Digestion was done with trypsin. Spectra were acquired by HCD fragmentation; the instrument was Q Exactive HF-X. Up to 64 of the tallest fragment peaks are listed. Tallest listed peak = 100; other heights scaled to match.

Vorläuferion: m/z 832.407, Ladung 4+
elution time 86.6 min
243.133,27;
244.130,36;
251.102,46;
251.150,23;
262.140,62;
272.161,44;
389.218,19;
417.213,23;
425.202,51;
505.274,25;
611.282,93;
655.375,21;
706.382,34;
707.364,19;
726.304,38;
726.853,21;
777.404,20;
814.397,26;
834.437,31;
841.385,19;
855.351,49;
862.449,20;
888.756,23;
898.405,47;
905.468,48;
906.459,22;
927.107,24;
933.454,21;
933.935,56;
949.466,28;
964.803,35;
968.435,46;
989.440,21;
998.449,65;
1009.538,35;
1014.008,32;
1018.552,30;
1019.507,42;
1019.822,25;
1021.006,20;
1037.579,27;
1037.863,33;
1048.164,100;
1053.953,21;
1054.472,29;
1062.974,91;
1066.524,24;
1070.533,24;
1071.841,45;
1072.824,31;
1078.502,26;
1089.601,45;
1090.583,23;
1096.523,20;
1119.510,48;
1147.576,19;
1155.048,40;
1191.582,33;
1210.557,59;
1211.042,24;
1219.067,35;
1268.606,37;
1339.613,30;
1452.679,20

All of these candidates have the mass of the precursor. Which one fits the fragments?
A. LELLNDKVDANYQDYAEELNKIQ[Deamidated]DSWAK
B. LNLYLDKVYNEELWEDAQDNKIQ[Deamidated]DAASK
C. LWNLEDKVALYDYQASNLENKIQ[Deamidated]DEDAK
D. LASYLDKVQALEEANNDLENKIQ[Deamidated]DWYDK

Select D (LASYLDKVQALEEANNDLENKIQ[Deamidated]DWYDK).

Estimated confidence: 99%
Ion assignments:
internal LE	243.13
y2-H2O	244.13
internal SY	251.10
y2	262.14
b3	272.16
b4-H2O	417.21
y3	425.20
y4	611.28
y5	726.30
y11^2+	726.85
y13^2+	841.39
y6	855.35
y22^3+	888.76
y14^2+	898.41
y23^3+	927.11
y15^2+	933.94
y24^3+	964.80
y7	968.44
y16-H2O^2+	989.44
y16^2+	998.45
b9	1018.55
y26^3+	1048.16
y17-H2O^2+	1053.95
y17-NH3^2+	1054.47
y17^2+	1062.97
y27^3+	1071.84
y8-H2O	1078.50
b10	1089.60
y8	1096.52
y18^2+	1119.51
y19^2+	1155.05
y9	1210.56
y20^2+	1219.07
y21^2+	1268.61
y10	1339.61
y11	1452.68